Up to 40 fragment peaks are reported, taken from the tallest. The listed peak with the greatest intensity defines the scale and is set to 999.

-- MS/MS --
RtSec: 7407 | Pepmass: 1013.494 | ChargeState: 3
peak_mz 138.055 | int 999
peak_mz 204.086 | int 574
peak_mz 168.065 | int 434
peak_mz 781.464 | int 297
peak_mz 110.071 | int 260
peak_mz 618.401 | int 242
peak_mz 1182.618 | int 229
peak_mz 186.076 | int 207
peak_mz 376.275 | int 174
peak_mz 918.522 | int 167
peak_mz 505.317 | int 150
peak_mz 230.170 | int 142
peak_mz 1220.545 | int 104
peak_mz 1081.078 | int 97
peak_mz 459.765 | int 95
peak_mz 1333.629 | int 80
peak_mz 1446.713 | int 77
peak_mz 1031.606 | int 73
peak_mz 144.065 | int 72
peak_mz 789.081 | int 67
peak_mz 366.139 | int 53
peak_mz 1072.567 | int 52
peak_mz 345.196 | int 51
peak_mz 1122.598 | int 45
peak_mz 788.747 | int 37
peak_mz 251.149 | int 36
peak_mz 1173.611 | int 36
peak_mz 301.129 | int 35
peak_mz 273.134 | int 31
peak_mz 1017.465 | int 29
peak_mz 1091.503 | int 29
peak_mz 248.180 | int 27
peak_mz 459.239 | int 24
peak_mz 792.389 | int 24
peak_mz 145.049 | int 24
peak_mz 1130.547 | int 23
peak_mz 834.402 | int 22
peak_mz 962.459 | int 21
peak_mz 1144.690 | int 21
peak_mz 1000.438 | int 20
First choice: [TMT6plex]-DNATQEEILHYLEK[TMT6plex] with an N-glycan of about 876 Da, composition not settled, taking the precursor as the M+1 isotope peak
P(correct): 90%
Observed mass: 3037.460 Da
Assignments:
138.06,HexNAc fragment oxonium
204.09,HexNAc oxonium
168.07,HexNAc-2H2O oxonium
781.46,y4
110.07,H immonium
618.40,y3
1182.62,Y1^2
186.08,HexNAc-H2O oxonium
376.28,y1
918.52,y5
505.32,y2
230.17,intact tag
1081.08,Y0^2
459.77,y5^2
1031.61,y6
144.07,HexNAc fragment oxonium
789.08,Y1^3 isotope
366.14,HexHexNAc oxonium
345.20,b1
788.75,Y1^3
251.15,internal LH
301.13,internal HY
273.13,internal HY-CO
1017.47,b7
459.24,b2
1130.55,b8
1144.69,y7
1000.44,b7-NH3

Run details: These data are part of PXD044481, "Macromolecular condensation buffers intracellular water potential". organism=Mus musculus. Proteolytic enzyme: trypsin. The instrument in this experiment was Q Exactive; ions were fragmented by HCD.